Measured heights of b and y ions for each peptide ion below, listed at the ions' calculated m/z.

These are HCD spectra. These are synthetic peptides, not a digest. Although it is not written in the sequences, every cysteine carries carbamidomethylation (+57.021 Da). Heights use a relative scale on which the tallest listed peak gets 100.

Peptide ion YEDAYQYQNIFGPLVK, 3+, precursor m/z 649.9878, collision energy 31
147.113  18 y1
246.181  16 y2
257.173  2 y5^2
293.113  33 b2
330.708  2 y6^2
359.265  2 y3
408.140  23 b3
456.318  22 y4
479.177  34 b4
513.340  58 y5
642.241  19 b5
660.408  100 y6
735.393  2 y12^2
770.299  18 b6
773.492  17 y7
887.535  29 y8
933.362  10 b7
1015.594  7 y9
1061.421  3 b8
1175.464  2 b9
1178.657  5 y10
1288.548  1 b10

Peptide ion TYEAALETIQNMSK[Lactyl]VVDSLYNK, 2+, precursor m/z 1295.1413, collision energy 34
147.113  56 y1
261.156  65 y2
265.118  80 b2
394.161  75 b3
424.219  58 y3
465.198  35 b4
536.235  35 b5
624.335  100 y5
739.362  94 y6
838.430  88 y7
937.499  70 y8
1137.615  33 y9
1224.647  62 y10
1355.688  26 y11
1469.730  37 y12

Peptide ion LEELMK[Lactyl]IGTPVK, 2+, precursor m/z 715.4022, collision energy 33
147.113  22 y1
243.134  100 b2
246.181  7 y2
343.234  84 y3
372.177  66 b3
407.755  3 y7^2
444.282  24 y4
473.276  4 y8^2
485.261  12 b4
501.303  56 y5
529.818  1 y9^2
614.387  59 y6
616.301  5 b5
642.349  1 b11^2
814.503  61 y7
816.417  5 b6
929.501  1 b7
945.544  74 y8
1058.628  41 y9
1187.670  55 y10
1316.713  11 y11

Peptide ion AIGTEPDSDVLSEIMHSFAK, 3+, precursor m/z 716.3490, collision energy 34
147.113  12 y1
183.113  1 y3^2
185.128  52 b2
218.150  13 y2
242.150  13 b3
295.158  1 y5^2
343.198  7 b4
360.679  2 y6^2
365.218  11 y3
417.221  2 y7^2
452.250  35 y4
472.240  4 b5
525.258  6 y9^2
581.800  7 y10^2
589.309  40 y5
631.334  3 y11^2
688.848  3 y12^2
720.350  41 y6
732.364  9 y13^2
789.877  6 y14^2
833.434  29 y7
838.403  67 y15^2
886.379  4 b9
902.925  3 y16^2
953.449  1 y17^2
962.476  23 y8
981.959  6 y18^2
985.447  2 b10
1049.508  100 y9
1162.593  74 y10
1261.661  24 y11
1376.688  13 y12
1463.720  13 y13
1578.747  9 y14
1675.800  14 y15

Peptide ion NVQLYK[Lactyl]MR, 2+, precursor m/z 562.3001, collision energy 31
175.119  31 y1
214.119  40 b2
306.159  11 y2
335.173  8 y4^2
342.177  24 b3
455.261  10 b4
505.279  1 y7^2
506.276  25 y3
669.339  63 y4
782.423  50 y5
818.441  1 b6
910.482  100 y6
1009.550  1 y7

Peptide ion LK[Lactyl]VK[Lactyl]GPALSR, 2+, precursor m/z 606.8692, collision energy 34
175.119  10 y1
262.151  6 y2
314.207  57 b2
375.235  2 y3
400.735  2 y7^2
413.276  16 b3
450.269  3 y8^2
543.325  15 y5
550.327  5 y9^2
600.346  62 y6
613.392  2 b4
670.413  1 b5
800.462  66 y7
899.531  100 y8
1099.647  5 y9

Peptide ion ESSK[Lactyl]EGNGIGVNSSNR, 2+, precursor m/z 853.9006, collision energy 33
175.119  21 y1
217.082  4 b2
289.162  11 y2
376.194  9 y3
463.226  20 y4
577.269  44 y5
633.273  4 b5
676.337  17 y6
733.359  100 y7
846.443  17 y8
903.464  48 y9
1017.507  21 y10
1074.529  86 y11
1203.571  56 y12
1403.687  4 y13

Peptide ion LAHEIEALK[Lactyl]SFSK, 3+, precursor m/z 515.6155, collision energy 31
147.113  47 y1
185.128  19 b2
226.119  5 b4^2
234.145  23 y2
322.187  10 b3
334.684  17 y5^2
381.213  18 y3
391.226  26 y6^2
426.745  7 y7^2
451.230  44 b4
468.245  78 y4
564.314  15 b5
668.361  100 y5
693.357  57 b6
764.394  60 b7
781.445  34 y6
852.483  10 y7
877.478  17 b8
981.525  3 y8
1077.594  7 b9

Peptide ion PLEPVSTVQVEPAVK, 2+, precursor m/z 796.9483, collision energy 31
147.113  18 y1
211.144  100 b2
246.181  6 y2
317.218  2 y3
340.187  92 b3
385.724  1 y7^2
414.271  59 y4
435.258  1 y8^2
437.239  9 b4
529.298  1 y10^2
536.308  11 b5
543.314  13 y5
578.832  1 y11^2
623.340  2 b6
627.359  24 y12^2
642.382  9 y6
691.880  3 y13^2
724.388  3 b7
770.441  16 y7
823.456  5 b8
869.509  12 y8
951.515  5 b9
970.557  15 y9
1050.583  4 b10
1057.589  34 y10
1156.657  11 y11
1179.626  5 b11
1253.710  81 y12
1276.678  1 b12
1347.715  1 b13
1382.753  12 y13
1446.784  1 b14
1495.837  3 y14